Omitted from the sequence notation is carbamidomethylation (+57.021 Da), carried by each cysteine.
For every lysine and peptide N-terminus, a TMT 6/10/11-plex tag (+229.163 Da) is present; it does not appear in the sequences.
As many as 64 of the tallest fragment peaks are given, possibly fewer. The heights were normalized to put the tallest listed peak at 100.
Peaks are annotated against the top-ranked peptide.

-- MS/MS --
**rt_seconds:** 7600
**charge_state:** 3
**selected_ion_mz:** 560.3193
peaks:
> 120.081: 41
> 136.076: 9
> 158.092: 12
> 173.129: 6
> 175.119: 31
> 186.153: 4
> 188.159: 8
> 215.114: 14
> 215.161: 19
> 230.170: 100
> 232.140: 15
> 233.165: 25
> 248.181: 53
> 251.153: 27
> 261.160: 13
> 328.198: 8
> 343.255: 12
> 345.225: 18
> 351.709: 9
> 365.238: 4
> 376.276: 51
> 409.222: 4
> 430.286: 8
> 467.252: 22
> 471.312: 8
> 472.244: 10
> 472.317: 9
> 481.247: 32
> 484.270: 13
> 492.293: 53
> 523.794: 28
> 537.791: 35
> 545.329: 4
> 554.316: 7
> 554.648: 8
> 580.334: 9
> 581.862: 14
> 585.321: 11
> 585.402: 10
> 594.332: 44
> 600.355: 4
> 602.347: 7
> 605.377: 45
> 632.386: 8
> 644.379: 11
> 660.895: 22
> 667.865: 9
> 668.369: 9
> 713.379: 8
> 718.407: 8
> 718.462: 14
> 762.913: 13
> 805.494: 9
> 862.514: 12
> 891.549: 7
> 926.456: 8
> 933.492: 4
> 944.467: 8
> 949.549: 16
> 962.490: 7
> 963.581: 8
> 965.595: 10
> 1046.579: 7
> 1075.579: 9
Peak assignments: 175.119: y1 +R, 232.140: y2 +G, 345.225: y3 +I, 492.293: y4 +F, 605.377: y5 +L, 718.462: y6 +L, 805.494: y7 +S, 862.514: y8 +G, 949.549: y9 +S, 251.153: b2 2+ +RD, 602.347: b3 +T, 409.222: b5 2+ +QS, 481.247: b7 2+ +GS, 537.791: b8 2+ +L, 594.332: b9 2+ +L, 667.865: b10 2+ +F, 158.092: y1-NH3, 215.114: y2-NH3, 328.198: y3-NH3, 484.270: b2-NH3, 585.321: b3-NH3, 713.379: b4-NH3, 944.467: b7-NH3, 472.244: b7-H2O 2+, 554.316: prec-H2O 3+, 554.648: prec-NH3 3+, 233.165: internal LF-CO, 261.160: internal LF, 120.081: immonium F, 230.170: cleaved tag, 668.369: b10 2+ M+1
Call: RDTQSGSLLFIGR (0.99)
Modifications: only the fixed ones
Calculated mass: 1677.9365 Da
Explained intensity: 61%
Bonds covered: 11 of 12
Organism: Homo sapiens
Termini: one end was not made by the enzyme
Residues the ladder does not order: R1-D2

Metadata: Species of origin: Homo sapiens. The sample: material: lung tissue; clinical group: never-smoker lung adenocarcinoma without EGFR or ALK alteration; extract: tryptic peptides, high-pH reversed-phase fraction, global proteome; fraction: 2. The peptides result from digestion with trypsin. Mass spectrometer: Q Exactive. Fragmentation method: HCD.